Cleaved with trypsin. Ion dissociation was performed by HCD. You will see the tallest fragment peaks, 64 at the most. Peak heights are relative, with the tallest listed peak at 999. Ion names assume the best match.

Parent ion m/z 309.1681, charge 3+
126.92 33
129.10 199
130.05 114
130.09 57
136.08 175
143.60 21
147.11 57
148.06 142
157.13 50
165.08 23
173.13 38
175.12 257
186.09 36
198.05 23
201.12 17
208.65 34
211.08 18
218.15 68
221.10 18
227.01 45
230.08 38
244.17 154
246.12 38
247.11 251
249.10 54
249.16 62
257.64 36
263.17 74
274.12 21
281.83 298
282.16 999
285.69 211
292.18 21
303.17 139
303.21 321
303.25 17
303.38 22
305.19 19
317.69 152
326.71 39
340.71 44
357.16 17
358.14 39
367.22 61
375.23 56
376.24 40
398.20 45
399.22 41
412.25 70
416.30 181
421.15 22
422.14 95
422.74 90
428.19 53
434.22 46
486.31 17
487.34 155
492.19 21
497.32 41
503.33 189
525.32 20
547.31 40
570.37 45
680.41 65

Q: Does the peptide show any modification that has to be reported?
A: Yes, it has oxidation on M3.

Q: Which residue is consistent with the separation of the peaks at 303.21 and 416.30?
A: The two peaks differ by 113.09; this matches leucine or isoleucine (L/I), residue mass 113.08.

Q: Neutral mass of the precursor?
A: Take the m/z, subtract 1.00728, multiply what remains by 3, and you get 924.482 Da.

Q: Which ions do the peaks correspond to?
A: 303.21 -> y2, 175.12 -> y1, 285.69 -> y5-CH4SO++, 416.30 -> y3, 136.08 -> Imm-Y, 487.34 -> y4, 244.17 -> y4++, 317.69 -> y5++, 303.17 -> prec-H2O+++, 422.14 -> b3-NH3, 367.22 -> y6-CH4SO++, 570.37 -> y5-CH4SO, 399.22 -> y6++, 208.65 -> y3++, 421.15 -> b3-H2O, 143.60 -> y2-NH3++, 492.19 -> b4-H2O, 274.12 -> b2-H2O

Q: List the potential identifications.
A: QYM(ox)AIKR [confident, 99%]

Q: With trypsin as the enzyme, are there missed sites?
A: The chain stayed uncut after K6, which makes 1.